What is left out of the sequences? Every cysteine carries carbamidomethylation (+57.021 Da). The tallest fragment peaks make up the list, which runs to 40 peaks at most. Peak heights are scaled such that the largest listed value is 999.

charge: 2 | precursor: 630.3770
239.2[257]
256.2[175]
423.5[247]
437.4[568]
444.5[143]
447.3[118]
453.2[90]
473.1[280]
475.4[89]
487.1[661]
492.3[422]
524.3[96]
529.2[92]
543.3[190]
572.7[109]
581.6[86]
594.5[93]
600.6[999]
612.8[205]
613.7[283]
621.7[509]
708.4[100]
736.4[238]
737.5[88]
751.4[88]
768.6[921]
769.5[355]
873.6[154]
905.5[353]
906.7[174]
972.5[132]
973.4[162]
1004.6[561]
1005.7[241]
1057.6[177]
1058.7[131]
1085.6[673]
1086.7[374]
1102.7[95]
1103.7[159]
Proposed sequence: VRVHPFHVLR
Conf.: confident
Elemental formula: C59H94N20O11 | Error: -1.3 ppm | Explained intensity: 69% | Backbone bonds with an ion: 7 of 9 | Residues whose order the peaks leave open: V1-R2, P5-F6
Annotation: 524.3 [y4+], 768.6 [y6+], 905.5 [y7+], 453.2 [y7++], 1004.6 [y8+], 256.2 [b2+], 492.3 [b4+], 736.4 [b6+], 873.6 [b7+], 437.4 [b7++], 972.5 [b8+], 487.1 [b8++], 1085.6 [b9+], 751.4 [y6-NH3+], 239.2 [b2-NH3+], 475.4 [b4-NH3+], 708.4 [a6+], 1057.6 [a9+], 621.7 [prec-H2O++], 737.5 [b6+ iso1], 769.5 [y6+ iso1], 906.7 [y7+ iso1], 1005.7 [y8+ iso1], 1086.7 [b9+ iso1]

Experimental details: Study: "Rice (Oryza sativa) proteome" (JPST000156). Taxon: Oryza sativa. Sample details: material: undifferentiated cultured cells; extract: tryptic digest. Proteins were subjected to digestion with trypsin. MS/MS acquired on LTQ Orbitrap. Fragment tolerance: 0.5 m/z.